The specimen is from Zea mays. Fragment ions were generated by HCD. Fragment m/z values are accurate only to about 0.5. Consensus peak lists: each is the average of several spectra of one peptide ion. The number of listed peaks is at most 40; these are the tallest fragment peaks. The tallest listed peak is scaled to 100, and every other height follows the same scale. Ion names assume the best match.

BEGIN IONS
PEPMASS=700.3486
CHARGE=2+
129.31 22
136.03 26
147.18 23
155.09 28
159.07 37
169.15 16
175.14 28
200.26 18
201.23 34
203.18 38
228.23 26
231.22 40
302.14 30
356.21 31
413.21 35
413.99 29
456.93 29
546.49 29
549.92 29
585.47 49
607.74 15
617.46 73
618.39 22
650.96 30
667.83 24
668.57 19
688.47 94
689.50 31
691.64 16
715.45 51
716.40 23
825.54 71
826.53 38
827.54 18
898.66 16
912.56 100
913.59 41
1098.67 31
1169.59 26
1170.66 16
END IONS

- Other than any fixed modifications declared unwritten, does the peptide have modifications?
  None.

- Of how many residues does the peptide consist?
  Peptide length = 13 residues.

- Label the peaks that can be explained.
  175.14 = y_1 +R; 546.49 = y_5; 617.46 = y_6 +A; 688.47 = y_7 +A; 825.54 = y_8 +H; 413.21 = y_8²⁺; 912.56 = y_9 +S; 456.93 = y_9²⁺; 1098.67 = y_10 +W; 549.92 = y_10²⁺; 1169.59 = y_11 +A; 585.47 = y_11²⁺; 650.96 = y_12²⁺ +M; 231.22 = b_2 +VM; 302.14 = b_3 +A; 203.18 = a_2; 691.64 = precursor-H2O²⁺; 159.07 = Imm-W; 618.39 = y_6 iso1; 689.50 = y_7 iso1; 826.53 = y_8 iso1; 913.59 = y_9 iso1; 1170.66 = y_11 iso1

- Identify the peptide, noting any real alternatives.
  VMAWSHAAGSNLR [0.99]

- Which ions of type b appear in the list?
  b2 and b3.